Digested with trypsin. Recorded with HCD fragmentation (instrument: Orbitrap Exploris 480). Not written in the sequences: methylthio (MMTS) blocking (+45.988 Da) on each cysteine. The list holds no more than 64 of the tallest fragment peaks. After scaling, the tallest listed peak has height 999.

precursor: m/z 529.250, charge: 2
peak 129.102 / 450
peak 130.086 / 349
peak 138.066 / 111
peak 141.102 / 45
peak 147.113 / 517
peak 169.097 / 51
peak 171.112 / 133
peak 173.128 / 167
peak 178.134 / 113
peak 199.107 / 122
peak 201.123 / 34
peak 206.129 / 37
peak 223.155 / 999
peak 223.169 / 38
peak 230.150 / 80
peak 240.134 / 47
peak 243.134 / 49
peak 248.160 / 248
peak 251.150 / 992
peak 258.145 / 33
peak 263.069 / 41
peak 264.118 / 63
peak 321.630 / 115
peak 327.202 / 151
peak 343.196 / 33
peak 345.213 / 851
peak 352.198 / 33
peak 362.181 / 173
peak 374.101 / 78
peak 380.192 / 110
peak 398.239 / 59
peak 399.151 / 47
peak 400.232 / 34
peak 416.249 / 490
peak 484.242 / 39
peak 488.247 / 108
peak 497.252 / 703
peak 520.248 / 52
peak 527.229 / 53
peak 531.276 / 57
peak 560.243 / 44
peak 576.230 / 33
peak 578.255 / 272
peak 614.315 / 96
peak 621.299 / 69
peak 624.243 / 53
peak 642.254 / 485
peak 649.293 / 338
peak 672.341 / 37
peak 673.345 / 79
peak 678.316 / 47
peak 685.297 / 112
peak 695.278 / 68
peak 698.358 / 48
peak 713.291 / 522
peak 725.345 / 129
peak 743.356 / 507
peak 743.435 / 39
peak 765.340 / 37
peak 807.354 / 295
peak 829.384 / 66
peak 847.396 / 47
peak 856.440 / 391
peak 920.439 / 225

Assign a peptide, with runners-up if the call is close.
HLEM(ox)DAPTK
Confidence: 99%

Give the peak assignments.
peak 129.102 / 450 [y1-H2O]
peak 130.086 / 349 [y1-NH3]
peak 138.066 / 111 [?]
peak 141.102 / 45 [internal AP-CO]
peak 147.113 / 517 [y1]
peak 169.097 / 51 [internal AP]
peak 171.112 / 133 [internal PT-CO]
peak 173.128 / 167 [?]
peak 178.134 / 113 [?]
peak 199.107 / 122 [internal PT]
peak 201.123 / 34 [?]
peak 206.129 / 37 [?]
peak 223.155 / 999 [a2]
peak 223.169 / 38 [?]
peak 230.150 / 80 [y2-H2O]
peak 240.134 / 47 [?]
peak 243.134 / 49 [internal LE]
peak 248.160 / 248 [y2]
peak 251.150 / 992 [b2]
peak 258.145 / 33 [?]
peak 263.069 / 41 [internal M(ox)D]
peak 264.118 / 63 [b4++]
peak 321.630 / 115 [b5++]
peak 327.202 / 151 [y3-H2O]
peak 343.196 / 33 [?]
peak 345.213 / 851 [y3]
peak 352.198 / 33 [a3]
peak 362.181 / 173 [b3-H2O]
peak 374.101 / 78 [?]
peak 380.192 / 110 [b3]
peak 398.239 / 59 [y4-H2O]
peak 399.151 / 47 [?]
peak 400.232 / 34 [?]
peak 416.249 / 490 [y4]
peak 484.242 / 39 [?]
peak 488.247 / 108 [?]
peak 497.252 / 703 [precursor-CH4SO++]
peak 520.248 / 52 [precursor-H2O++]
peak 527.229 / 53 [b4]
peak 531.276 / 57 [y5]
peak 560.243 / 44 [?]
peak 576.230 / 33 [?]
peak 578.255 / 272 [b5-CH4SO]
peak 614.315 / 96 [y6-CH4SO]
peak 621.299 / 69 [?]
peak 624.243 / 53 [b5-H2O]
peak 642.254 / 485 [b5]
peak 649.293 / 338 [b6-CH4SO]
peak 672.341 / 37 [?]
peak 673.345 / 79 [?]
peak 678.316 / 47 [y6]
peak 685.297 / 112 [a6]
peak 695.278 / 68 [b6-H2O]
peak 698.358 / 48 [?]
peak 713.291 / 522 [b6]
peak 725.345 / 129 [?]
peak 743.356 / 507 [y7-CH4SO]
peak 743.435 / 39 [?]
peak 765.340 / 37 [?]
peak 807.354 / 295 [y7]
peak 829.384 / 66 [?]
peak 847.396 / 47 [b8-CH4SO]
peak 856.440 / 391 [y8-CH4SO]
peak 920.439 / 225 [y8]

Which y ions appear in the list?
y1, y2, y3, y4, y5, y6, y7 and y8.

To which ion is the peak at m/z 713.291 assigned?
Assignment for m/z 713.291: b6, i.e. the first 6 residues (HLEMDA), charge 1+.

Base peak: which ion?
What appears at m/z 223.155 is a2, namely the first 2 residues (HL), charge 1+, minus CO.